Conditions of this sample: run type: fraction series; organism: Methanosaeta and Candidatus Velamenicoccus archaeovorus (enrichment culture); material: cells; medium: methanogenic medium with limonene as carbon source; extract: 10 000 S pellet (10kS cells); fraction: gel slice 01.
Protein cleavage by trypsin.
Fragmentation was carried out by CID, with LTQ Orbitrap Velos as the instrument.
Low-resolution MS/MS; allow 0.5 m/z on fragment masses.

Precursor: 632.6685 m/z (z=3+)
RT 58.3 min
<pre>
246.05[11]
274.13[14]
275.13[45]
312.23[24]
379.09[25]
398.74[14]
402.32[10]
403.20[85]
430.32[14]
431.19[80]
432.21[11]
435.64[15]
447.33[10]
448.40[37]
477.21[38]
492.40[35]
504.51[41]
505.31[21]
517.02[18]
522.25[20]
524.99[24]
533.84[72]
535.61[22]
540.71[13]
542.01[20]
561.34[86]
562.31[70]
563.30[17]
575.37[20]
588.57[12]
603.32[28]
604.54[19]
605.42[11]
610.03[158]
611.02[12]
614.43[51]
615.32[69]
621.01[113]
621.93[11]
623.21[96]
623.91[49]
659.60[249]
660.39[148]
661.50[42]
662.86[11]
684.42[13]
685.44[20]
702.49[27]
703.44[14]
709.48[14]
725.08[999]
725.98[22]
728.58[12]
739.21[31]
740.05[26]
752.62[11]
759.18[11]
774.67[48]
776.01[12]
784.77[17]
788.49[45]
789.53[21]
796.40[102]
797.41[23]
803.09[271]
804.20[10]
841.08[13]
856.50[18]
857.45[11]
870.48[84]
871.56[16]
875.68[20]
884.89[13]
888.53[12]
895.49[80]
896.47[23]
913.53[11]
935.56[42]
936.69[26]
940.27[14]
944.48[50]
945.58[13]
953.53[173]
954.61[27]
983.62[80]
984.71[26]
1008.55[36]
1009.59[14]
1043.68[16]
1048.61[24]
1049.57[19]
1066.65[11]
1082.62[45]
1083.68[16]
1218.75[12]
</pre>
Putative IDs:
1) QYGVMVPLIVYENDKK (confidence 99%)
Mods: none
Formula: C87H138N20O25S
Matched intensity: 56%
Cleavages seen: 8 of 15
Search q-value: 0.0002
Neutral mass: 1894.984 Da
Annotation:
796.40: y6
895.49: y7
1008.55: y8
610.03: y10^2
659.60: y11^2
725.08: y12^2
774.67: y13^2
803.09: y14^2
615.32: y5-18
431.19: b4-17
870.48: b8-18
983.62: b9-18
1082.62: b10-18
623.21: b11-18^2
561.34: y9^2 or b5-18
432.21: b4-17 iso1
797.41: y6 iso1
871.56: b8-18 iso1
896.47: y7 iso1
984.71: b9-18 iso1
1009.59: y8 iso1
1083.68: b10-18 iso1